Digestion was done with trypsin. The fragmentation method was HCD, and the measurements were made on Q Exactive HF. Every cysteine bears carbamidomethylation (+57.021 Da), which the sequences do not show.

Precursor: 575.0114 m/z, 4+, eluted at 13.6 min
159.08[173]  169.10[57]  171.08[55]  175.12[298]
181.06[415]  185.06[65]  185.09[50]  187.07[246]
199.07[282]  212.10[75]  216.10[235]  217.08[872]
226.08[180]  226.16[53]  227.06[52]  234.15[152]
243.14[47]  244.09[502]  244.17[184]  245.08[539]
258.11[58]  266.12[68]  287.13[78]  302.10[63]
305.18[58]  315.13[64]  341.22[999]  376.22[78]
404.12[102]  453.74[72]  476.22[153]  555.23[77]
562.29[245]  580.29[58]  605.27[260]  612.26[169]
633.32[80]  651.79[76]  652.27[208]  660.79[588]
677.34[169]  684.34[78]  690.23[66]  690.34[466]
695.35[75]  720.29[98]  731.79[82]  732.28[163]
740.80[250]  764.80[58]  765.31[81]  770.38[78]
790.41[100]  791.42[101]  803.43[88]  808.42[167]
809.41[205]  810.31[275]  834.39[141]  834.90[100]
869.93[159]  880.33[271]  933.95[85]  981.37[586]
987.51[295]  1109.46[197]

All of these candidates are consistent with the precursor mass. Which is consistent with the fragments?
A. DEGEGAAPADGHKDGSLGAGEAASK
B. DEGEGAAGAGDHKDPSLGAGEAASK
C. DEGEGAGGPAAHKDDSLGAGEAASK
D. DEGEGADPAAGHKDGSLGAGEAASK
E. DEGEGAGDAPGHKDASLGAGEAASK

B fits best. b and y ions with a match: 13 for A, 16 for B, 12 for C, 12 for D and 12 for E.

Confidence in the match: 0.99
Annotation: 217.08: a2; 226.08: int. GEG-H2O; 227.06: b2-H2O; 234.15: y2; 244.09: int. GEG; 245.08: b2; 258.11: int. EGA; 302.10: b3; 305.18: y3; 315.13: int. GEGA; 376.22: y4; 562.29: y6; 580.29: y19(3+); 633.32: y7; 684.34: y14(2+); 690.34: y8; 770.38: y16(2+); 803.43: y9; 834.39: y18(2+); 869.93: y19(2+); 933.95: y21(2+); 987.51: y11